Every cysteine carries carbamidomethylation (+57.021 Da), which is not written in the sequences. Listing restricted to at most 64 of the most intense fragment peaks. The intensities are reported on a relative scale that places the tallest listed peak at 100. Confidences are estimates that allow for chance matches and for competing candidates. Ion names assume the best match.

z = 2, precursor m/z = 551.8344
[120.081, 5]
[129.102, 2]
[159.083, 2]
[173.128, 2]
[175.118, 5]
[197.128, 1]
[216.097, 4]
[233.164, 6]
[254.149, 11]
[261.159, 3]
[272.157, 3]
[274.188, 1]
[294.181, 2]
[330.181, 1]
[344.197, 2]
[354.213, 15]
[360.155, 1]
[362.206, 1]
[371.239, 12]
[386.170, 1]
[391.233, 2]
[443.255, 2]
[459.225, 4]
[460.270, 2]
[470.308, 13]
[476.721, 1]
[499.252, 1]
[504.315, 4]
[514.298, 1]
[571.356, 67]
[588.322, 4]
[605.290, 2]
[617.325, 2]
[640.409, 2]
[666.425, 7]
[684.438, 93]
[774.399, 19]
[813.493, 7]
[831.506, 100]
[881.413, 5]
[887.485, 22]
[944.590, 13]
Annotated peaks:
831.506  y7
684.438  y6
571.356  y5
354.213  y3-NH3
470.308  y4
944.590  y8
371.239  y3
254.149  b3-H2O
813.493  y7-H2O
666.425  y6-H2O
233.164  int. LF-CO
120.081  F immonium
175.118  y1
261.159  int. LF
272.157  b3
344.197  int. FLT-H2O
197.128  int. VP
514.298  b5-H2O
362.206  int. FLT
274.188  y2
Peptide candidates:
  ASLFLTVPVR (prob. 0.99)
Mass error: -0.3 ppm
Explained intensity: 81%
Bonds covered: 8 of 9
Precursor neutral mass: 1101.654 Da

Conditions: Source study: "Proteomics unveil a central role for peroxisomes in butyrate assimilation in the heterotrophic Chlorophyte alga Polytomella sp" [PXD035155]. The sample was sourced from Polytomella sp. SAG 198.80. Protease: trypsin. The experiment used Q Exactive HF as its mass spectrometer.